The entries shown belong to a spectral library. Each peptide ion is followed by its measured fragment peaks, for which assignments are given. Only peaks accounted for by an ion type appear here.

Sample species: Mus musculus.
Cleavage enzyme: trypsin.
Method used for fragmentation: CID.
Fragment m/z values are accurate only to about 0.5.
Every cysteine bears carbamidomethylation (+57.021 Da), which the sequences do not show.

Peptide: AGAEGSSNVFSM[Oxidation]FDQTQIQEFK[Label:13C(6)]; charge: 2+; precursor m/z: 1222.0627
539.31,15 = y4-H2O
557.27,27 = y4
670.45,33 = y5
671.32,15 = y5 13C
756.27,30 = b9-NH3
773.34,21 = b9
798.40,21 = y6
799.46,11 = y6 13C
899.47,46 = y7
902.41,21 = b10-H2O
920.29,20 = b10
1007.44,14 = b11
1010.52,21 = y8-NH3
1027.48,45 = y8
1028.47,19 = y8 13C
1142.70,41 = y9
1143.61,31 = y9 13C
1154.39,13 = b12
1155.40,11 = b12 13C
1289.55,36 = y10
1416.59,20 = b14
1436.64,32 = y11
1437.57,20 = y11 13C
1523.66,76 = y12
1524.69,75 = y12 13C
1627.59,10 = b16-H2O
1628.72,10 = b16-H2O 13C
1645.58,19 = b16
1670.78,93 = y13
1671.74,100 = y13 13C
1773.67,10 = b17
1868.80,12 = b18-H2O
1869.72,19 = b18-NH3
1886.74,31 = b18
1887.80,26 = b18 13C
Estimated confidence: 99%

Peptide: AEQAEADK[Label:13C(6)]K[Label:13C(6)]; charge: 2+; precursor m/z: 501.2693
153.18,10 = y1
173.18,16 = a2
201.18,25 = b2
269.31,21 = y2-H2O
287.32,100 = y2
311.13,6 = b3-H2O
329.24,16 = b3
382.20,6 = b4-H2O
383.11,9 = b4-NH3
400.23,13 = b4
401.26,23 = y7++
455.30,4 = y4-H2O
456.78,11 = y8-H2O++
465.86,6 = y8++
473.32,27 = y4
474.32,4 = y4 13C
492.58,12 = precursor-H2O++
511.17,4 = b5-H2O
512.21,6 = b5-NH3
529.22,15 = b5
582.35,3 = b6-H2O
584.40,6 = y5-H2O
600.18,11 = b6
602.34,32 = y5
603.36,5 = y5 13C
655.41,8 = y6-H2O
673.41,69 = y6
674.36,11 = y6 13C
697.27,9 = b7-H2O
715.29,56 = b7
716.33,20 = b7 13C
783.49,8 = y7-H2O
784.46,20 = y7-NH3
785.43,5 = y7-NH3 13C
801.50,39 = y7
802.48,8 = y7 13C
849.38,5 = b8
Estimated confidence: 99%

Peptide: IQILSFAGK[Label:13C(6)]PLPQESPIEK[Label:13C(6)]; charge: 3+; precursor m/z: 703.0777
242.27,21 = b2
355.23,21 = b3
356.27,7 = b3 13C
467.39,27 = y8++
555.44,9 = b5
572.54,17 = y10++
579.31,9 = y5
636.41,10 = b12++
639.49,5 = y11++
667.97,69 = y12++
684.31,5 = b6-H2O
755.42,7 = b7-H2O
773.43,19 = b7
777.25,23 = y14++
820.23,31 = y15++
836.51,7 = y7
877.33,62 = y16++
933.74,100 = y17++
1143.60,5 = y10
1174.73,20 = b11
1175.69,11 = b11 13C
Estimated confidence: 99%